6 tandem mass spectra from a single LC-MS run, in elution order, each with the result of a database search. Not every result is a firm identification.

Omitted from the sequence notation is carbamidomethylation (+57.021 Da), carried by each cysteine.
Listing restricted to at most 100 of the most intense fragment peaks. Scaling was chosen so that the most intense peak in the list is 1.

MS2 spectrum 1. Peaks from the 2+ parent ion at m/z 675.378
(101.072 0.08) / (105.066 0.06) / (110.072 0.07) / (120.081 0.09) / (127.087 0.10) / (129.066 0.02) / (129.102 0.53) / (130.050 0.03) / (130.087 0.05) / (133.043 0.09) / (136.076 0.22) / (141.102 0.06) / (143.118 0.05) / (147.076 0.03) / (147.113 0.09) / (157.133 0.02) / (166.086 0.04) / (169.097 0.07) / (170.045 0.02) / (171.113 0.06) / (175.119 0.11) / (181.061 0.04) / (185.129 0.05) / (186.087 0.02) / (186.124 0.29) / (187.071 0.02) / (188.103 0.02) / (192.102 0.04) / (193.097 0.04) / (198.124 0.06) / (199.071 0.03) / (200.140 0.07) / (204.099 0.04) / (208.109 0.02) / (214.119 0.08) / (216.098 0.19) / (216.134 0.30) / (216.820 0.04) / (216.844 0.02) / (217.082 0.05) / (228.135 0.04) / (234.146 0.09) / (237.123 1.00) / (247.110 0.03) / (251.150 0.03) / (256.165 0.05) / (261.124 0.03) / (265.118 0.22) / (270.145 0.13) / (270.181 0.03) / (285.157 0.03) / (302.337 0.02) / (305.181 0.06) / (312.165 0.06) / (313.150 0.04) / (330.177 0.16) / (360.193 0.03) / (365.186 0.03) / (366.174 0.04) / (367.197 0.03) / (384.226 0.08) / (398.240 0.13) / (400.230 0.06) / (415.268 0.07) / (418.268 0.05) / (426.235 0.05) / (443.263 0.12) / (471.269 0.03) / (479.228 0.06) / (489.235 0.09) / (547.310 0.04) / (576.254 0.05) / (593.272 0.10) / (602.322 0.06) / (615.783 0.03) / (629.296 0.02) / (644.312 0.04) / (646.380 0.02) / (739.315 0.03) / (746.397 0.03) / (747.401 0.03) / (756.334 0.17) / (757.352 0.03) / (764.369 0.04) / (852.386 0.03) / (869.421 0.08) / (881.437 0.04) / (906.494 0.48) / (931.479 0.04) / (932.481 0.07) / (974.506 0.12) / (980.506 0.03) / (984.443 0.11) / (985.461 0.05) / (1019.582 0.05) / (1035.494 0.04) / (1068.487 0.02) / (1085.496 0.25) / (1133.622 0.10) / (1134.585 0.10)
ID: SKNIPYVEISAK as its M+1 isotope, probability 0.99
Fragment annotation:
m/z 129.102: y1-H2O
m/z 906.494: y8
m/z 216.134: b2
m/z 136.076: Imm-Y
m/z 330.177: b3
m/z 443.263: b4
m/z 1133.622: y10
m/z 147.113: y1
m/z 489.235: PYVE internal
m/z 415.268: a4
m/z 200.140: y2-H2O
m/z 932.481: b8 isotope
m/z 602.322: PYVEI internal
m/z 198.124: b2-H2O
m/z 312.165: b3-H2O
m/z 305.181: y3
m/z 130.087: y1-NH3
m/z 426.235: b4-NH3
m/z 418.268: y4
m/z 1019.582: y9
m/z 547.310: y5
m/z 313.150: b3-NH3
m/z 931.479: b8
m/z 360.193: PYV internal
m/z 646.380: y6

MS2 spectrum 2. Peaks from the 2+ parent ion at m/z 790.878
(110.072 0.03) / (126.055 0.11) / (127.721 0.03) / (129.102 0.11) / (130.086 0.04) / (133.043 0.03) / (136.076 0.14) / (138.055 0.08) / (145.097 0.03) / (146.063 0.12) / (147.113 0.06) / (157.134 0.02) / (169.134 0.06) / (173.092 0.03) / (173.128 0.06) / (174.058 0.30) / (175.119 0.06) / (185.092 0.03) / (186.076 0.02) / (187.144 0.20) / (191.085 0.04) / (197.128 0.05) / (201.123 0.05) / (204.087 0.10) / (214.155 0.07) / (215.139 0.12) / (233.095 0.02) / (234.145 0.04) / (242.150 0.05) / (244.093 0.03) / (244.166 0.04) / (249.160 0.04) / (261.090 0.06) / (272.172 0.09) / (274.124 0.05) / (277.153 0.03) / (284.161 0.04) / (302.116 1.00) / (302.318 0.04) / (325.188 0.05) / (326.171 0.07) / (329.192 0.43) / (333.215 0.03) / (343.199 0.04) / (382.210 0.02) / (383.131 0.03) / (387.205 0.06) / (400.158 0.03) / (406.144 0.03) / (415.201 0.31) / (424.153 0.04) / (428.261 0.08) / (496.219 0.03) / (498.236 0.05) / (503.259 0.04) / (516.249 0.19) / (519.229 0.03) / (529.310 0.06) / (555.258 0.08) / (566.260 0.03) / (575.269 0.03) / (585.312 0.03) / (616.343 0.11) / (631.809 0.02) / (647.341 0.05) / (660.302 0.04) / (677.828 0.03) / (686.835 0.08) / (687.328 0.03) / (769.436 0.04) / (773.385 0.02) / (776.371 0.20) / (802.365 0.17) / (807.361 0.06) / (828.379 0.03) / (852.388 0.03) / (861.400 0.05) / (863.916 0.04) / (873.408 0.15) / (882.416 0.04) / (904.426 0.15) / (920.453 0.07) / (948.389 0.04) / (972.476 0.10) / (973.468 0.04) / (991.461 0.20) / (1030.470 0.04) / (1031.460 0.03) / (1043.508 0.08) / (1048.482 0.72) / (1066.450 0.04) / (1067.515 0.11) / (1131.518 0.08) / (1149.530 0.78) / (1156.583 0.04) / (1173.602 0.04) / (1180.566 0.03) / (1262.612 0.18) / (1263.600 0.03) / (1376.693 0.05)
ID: NGNNIFLCGPTGTSK as its M+1 isotope, probability 0.70
Fragment annotation:
m/z 1067.515: y10
m/z 129.102: y1-H2O
m/z 920.453: y9
m/z 807.361: y8
m/z 147.113: y1
m/z 647.341: y7
m/z 130.086: y1-NH3
m/z 234.145: y2
m/z 660.302: b6
m/z 400.158: b4
m/z 133.043: Imm-C(cam)
m/z 496.219: b5-NH3
m/z 383.131: b4-NH3
m/z 773.385: b7

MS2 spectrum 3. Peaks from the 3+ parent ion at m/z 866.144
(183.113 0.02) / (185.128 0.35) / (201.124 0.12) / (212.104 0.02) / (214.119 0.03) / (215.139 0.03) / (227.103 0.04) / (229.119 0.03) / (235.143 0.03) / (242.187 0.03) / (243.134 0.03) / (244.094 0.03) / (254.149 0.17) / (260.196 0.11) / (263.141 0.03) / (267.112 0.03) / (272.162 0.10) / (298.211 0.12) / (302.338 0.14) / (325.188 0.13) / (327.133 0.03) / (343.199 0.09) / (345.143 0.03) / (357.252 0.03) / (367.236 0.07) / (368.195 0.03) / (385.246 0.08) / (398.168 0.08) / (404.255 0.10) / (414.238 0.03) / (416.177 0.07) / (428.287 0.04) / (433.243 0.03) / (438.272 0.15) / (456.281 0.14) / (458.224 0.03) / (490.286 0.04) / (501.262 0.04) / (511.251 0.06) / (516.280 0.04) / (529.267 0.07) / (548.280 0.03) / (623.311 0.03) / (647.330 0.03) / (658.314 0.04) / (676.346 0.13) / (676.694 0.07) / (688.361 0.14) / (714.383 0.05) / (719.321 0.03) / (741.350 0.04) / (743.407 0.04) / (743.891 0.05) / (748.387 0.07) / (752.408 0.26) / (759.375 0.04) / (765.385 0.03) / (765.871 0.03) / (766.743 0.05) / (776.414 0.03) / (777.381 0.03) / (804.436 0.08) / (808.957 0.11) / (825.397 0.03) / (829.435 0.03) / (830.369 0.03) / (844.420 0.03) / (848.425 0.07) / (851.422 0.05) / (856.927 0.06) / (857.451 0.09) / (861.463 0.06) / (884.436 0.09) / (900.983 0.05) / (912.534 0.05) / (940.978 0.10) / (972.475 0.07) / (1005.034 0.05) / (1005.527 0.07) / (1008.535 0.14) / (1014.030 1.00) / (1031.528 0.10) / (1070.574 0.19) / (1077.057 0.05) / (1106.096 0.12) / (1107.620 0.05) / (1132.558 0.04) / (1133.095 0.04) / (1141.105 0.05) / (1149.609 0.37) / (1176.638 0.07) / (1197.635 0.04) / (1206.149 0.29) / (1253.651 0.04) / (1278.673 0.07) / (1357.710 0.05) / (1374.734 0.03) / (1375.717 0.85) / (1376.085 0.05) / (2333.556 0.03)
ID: AILSALPENERPKPGQQIYTEIK as its M+1 isotope, probability 0.90
Fragment annotation:
m/z 1014.030: y17²⁺
m/z 1149.609: y20²⁺
m/z 185.128: b2
m/z 1206.149: y21²⁺
m/z 1070.574: y18²⁺
m/z 254.149: LSA-H2O internal
m/z 438.272: b5-H2O
m/z 456.281: b5
m/z 1106.096: y19²⁺
m/z 298.211: b3
m/z 260.196: y2
m/z 272.162: LSA internal
m/z 385.246: b4
m/z 804.436: y21³⁺
m/z 367.236: b4-H2O
m/z 1005.527: y8-NH3
m/z 900.983: y15²⁺
m/z 1005.034: y17-H2O²⁺
m/z 766.743: y20³⁺
m/z 1197.635: y21-NH3²⁺
m/z 490.286: y4
m/z 428.287: a5
m/z 357.252: a4
m/z 242.187: y2-H2O

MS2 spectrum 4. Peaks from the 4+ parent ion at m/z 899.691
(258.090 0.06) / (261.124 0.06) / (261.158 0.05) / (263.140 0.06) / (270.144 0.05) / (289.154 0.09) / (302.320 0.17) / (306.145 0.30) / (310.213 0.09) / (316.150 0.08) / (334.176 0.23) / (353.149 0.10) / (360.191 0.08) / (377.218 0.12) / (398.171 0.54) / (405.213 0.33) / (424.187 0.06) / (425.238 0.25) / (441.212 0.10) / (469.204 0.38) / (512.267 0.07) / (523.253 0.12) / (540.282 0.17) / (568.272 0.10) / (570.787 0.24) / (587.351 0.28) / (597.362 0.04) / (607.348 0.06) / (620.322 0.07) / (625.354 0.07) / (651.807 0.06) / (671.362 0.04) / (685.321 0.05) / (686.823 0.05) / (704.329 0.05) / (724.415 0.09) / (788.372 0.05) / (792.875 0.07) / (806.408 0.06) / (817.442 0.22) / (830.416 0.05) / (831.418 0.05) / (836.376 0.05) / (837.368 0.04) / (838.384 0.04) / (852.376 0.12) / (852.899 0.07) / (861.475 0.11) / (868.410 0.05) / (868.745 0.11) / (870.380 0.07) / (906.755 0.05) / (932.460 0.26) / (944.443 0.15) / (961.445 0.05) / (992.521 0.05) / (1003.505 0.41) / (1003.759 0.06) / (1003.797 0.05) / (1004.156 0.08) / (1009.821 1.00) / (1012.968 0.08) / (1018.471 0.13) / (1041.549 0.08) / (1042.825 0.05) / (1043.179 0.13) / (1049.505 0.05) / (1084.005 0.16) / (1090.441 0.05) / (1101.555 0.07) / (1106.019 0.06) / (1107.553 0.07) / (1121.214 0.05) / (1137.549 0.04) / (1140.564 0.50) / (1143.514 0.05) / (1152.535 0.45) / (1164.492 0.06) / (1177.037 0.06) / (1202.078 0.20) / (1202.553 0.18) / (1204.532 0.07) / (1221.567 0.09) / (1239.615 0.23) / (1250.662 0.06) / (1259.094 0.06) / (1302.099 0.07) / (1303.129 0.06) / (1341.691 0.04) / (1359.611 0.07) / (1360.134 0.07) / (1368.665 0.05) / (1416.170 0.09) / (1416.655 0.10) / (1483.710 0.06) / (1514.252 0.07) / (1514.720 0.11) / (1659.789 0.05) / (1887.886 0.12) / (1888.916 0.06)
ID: YAYAVPVLDSLVHMDNFFCIVHADTEPTLTR as its M+1 isotope, probability 0.98
Fragment annotation:
m/z 1009.821: y26³⁺
m/z 398.171: b3
m/z 1140.564: y10
m/z 1152.535: y19²⁺
m/z 1003.505: y9
m/z 469.204: b4
m/z 405.213: AYAV internal
m/z 306.145: AYA internal
m/z 587.351: y5
m/z 932.460: y8
m/z 425.238: PVLD internal
m/z 570.787: y10²⁺
m/z 1239.615: y11
m/z 334.176: YAV internal
m/z 817.442: y7
m/z 1202.078: y20²⁺
m/z 540.282: a5
m/z 1084.005: y18²⁺
m/z 944.443: y24³⁺
m/z 1018.471: y17²⁺
m/z 868.745: y22³⁺ isotope
m/z 568.272: b5
m/z 441.212: a4
m/z 310.213: PVL internal
m/z 1416.170: y24²⁺
m/z 316.150: LDS internal
m/z 1302.099: y22²⁺
m/z 620.322: y11²⁺
m/z 512.267: PVLDS internal
m/z 1359.611: y23²⁺
m/z 625.354: PVLDSL internal
m/z 1514.252: y26²⁺
m/z 992.521: b9
m/z 1143.514: y19-H2O²⁺
m/z 868.410: y22³⁺
m/z 1659.789: y14
m/z 906.755: y23³⁺
m/z 830.416: y14²⁺

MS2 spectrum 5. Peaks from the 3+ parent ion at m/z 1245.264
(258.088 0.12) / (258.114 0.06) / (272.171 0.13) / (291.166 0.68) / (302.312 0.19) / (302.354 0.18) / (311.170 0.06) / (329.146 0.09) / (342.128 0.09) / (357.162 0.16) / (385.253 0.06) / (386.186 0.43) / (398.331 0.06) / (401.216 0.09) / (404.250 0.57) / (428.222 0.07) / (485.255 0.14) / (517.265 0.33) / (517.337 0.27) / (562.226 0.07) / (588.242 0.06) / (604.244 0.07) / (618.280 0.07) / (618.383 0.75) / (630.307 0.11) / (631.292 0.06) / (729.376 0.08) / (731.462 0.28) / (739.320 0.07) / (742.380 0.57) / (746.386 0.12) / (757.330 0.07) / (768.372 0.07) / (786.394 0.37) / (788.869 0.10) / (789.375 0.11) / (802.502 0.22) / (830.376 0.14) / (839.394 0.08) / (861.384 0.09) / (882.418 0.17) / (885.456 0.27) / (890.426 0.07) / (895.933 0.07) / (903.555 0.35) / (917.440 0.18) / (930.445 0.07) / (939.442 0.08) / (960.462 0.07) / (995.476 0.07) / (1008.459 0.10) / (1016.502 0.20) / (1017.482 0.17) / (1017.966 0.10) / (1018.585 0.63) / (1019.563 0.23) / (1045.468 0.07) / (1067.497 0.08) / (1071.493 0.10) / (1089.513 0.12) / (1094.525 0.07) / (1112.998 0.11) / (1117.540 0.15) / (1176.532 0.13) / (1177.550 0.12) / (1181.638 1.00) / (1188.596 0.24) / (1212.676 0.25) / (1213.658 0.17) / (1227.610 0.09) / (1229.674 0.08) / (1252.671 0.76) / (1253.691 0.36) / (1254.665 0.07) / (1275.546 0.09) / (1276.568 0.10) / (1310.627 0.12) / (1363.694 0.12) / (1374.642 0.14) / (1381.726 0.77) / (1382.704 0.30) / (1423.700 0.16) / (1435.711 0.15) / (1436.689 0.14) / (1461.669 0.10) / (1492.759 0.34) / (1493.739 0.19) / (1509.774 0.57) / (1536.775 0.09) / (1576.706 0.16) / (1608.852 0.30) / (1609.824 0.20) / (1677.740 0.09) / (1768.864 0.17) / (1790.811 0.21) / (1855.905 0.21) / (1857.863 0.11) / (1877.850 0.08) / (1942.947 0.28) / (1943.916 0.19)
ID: VPCKPFGVMTAGESDTLSSCVQEAYDTAITLLSGK as its M+1 isotope, probability 0.99
Fragment annotation:
m/z 1181.638: y11
m/z 1381.726: y13
m/z 1252.671: y12
m/z 618.383: y6
m/z 291.166: y3
m/z 1018.585: y10
m/z 404.250: y4
m/z 1509.774: y14
m/z 386.186: PCK internal
m/z 786.394: b7
m/z 903.555: y9
m/z 1492.759: y14-NH3
m/z 1608.852: y15
m/z 731.462: y7
m/z 1942.947: y18
m/z 517.337: y5
m/z 885.456: b8
m/z 1188.596: b11
m/z 802.502: y8
m/z 1790.811: b17
m/z 1855.905: y17
m/z 1016.502: b9
m/z 1768.864: y16
m/z 1576.706: b15
m/z 357.162: b3
m/z 1117.540: b10
m/z 830.376: b16-H2O²⁺
m/z 485.255: b4
m/z 1374.642: b13
m/z 1176.532: b22²⁺
m/z 746.386: y14-H2O²⁺
m/z 1363.694: y13-H2O
m/z 258.088: PC internal
m/z 789.375: b15²⁺ isotope
m/z 630.307: PCKPF internal
m/z 1276.568: b24²⁺
m/z 788.869: b15²⁺
m/z 1461.669: b14
m/z 1227.610: b12-H2O
m/z 329.146: QEA internal
m/z 1677.740: b16
m/z 401.216: PFGV internal
m/z 839.394: b16²⁺
m/z 1877.850: b18
m/z 939.442: b18²⁺
m/z 729.376: b6
m/z 768.372: b7-H2O
m/z 895.933: b17²⁺
m/z 930.445: b18-H2O²⁺

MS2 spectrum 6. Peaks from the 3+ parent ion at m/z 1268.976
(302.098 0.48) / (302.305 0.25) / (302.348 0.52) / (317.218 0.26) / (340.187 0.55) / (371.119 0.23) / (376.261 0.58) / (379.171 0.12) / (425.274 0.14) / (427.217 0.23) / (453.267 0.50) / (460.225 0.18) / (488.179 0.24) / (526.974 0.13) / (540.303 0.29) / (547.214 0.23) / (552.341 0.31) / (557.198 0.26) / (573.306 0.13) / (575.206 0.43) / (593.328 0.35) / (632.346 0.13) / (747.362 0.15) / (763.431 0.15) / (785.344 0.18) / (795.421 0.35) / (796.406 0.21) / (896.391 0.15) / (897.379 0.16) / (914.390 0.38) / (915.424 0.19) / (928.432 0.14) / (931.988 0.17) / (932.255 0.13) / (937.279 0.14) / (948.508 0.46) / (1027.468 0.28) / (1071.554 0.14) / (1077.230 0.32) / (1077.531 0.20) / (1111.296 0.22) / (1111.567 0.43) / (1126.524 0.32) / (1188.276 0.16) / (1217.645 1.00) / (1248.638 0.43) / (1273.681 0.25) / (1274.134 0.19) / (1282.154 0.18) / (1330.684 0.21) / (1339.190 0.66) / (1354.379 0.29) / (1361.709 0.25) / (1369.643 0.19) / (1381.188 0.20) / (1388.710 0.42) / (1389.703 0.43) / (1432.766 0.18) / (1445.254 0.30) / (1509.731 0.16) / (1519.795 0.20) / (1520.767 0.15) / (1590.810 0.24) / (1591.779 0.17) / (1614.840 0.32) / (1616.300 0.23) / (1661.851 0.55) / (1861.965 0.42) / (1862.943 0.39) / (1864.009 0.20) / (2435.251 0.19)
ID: DGEWSPLELVNEPTFNISIAASALHYGQAVFEGLK as its M+2 isotope, probability 0.99
Fragment annotation:
m/z 1217.645: y23²⁺
m/z 1339.190: y25²⁺
m/z 1661.851: y16
m/z 340.187: PLE internal
m/z 453.267: PLEL internal
m/z 302.098: b3
m/z 948.508: y9
m/z 1248.638: y11
m/z 575.206: b5
m/z 1111.567: y10
m/z 1861.965: y18
m/z 1388.710: y26²⁺
m/z 914.390: b8
m/z 593.328: y5
m/z 1614.840: y30²⁺
m/z 1126.524: b10
m/z 1445.254: y27²⁺
m/z 1027.468: b9
m/z 317.218: y3
m/z 557.198: b5-H2O
m/z 1361.709: y12
m/z 488.179: b4
m/z 1590.810: y15
m/z 547.214: a5
m/z 427.217: SPLE internal
m/z 1330.684: y25-NH3²⁺
m/z 1519.795: y14
m/z 1369.643: b12
m/z 1432.766: y13
m/z 1282.154: y24²⁺
m/z 785.344: b7
m/z 1520.767: b28²⁺
m/z 896.391: b8-H2O
m/z 763.431: y7

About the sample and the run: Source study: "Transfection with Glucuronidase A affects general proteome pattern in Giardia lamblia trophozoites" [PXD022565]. Organism of origin: Giardia duodenalis assemblage B. Sample conditions: strain: WBC6; material: trophozoites; genotype: wild type (untransfected); medium: modified TYI-S-33. The proteins underwent trypsin digestion. MS instrument: Q Exactive HF | fragmentation: HCD.